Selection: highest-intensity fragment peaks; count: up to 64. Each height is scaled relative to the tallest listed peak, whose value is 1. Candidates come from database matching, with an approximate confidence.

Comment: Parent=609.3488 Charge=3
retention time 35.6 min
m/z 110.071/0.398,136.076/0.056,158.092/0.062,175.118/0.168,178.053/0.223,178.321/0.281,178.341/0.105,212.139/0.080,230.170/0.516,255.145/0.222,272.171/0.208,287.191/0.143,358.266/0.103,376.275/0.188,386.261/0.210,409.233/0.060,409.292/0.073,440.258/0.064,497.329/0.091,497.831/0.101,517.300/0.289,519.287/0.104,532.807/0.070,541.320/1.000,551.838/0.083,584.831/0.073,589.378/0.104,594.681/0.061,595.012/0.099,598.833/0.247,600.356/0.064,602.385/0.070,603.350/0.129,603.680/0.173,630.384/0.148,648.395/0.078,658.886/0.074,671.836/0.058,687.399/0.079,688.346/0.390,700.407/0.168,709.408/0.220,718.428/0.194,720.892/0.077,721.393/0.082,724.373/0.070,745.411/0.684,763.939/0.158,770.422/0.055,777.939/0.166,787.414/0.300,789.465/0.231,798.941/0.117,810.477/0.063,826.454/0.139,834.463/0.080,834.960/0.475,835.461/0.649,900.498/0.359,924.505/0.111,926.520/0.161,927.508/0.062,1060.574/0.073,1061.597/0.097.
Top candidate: (tmt)-GVMIN(deam)K(tmt)DVTHPR
Estimated probability: 99%
Molecular formula: C74[13C]8H138N20[15N]2O22S | Calculated monoisotopic mass: 1825.0286 Da | Share of listed intensity explained: 51% | Bond coverage: 10 of 11 | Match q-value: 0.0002 | From protein: T-complex protein 1 subunit gamma (CCT3, P49368) | Observed mass: 1825.025 Da | Order not fixed by the main ion series: D7-V8
What each peak is: immonium H 110.071, y1-NH3 158.092, y1 175.118, whole tag 230.170, y2-NH3 255.145, y2 272.171, b1 287.191, a2 358.266, b2 386.261, y3 409.233, b3 517.300, y7-NH3 2+ 532.807, y7 2+ 541.320, b6 2+ 551.838, y8 2+ 598.833, a4 602.385, prec-H2O 3+ 603.350, prec-NH3 3+ 603.680, b4 630.384, b8 2+ 658.886, b9-H2O 2+ 700.407, b9 2+ 709.408, y10 2+ 720.892, y10 2+ 13C 721.393, y6 724.373, b5 745.411, y11 2+ 770.422, b10 2+ 777.939

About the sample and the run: Source organism: Homo sapiens. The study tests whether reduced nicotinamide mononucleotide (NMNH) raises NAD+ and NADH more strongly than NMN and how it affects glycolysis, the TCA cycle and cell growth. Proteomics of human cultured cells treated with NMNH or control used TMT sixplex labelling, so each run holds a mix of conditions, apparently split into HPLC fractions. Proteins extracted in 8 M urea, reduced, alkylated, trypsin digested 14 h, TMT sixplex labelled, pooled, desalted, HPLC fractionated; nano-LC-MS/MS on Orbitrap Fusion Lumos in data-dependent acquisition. The sample: material: cultured cells. The proteins were cleaved with trypsin. The peptide ions were fragmented by HCD; the mass spectrometer was Orbitrap Fusion Lumos.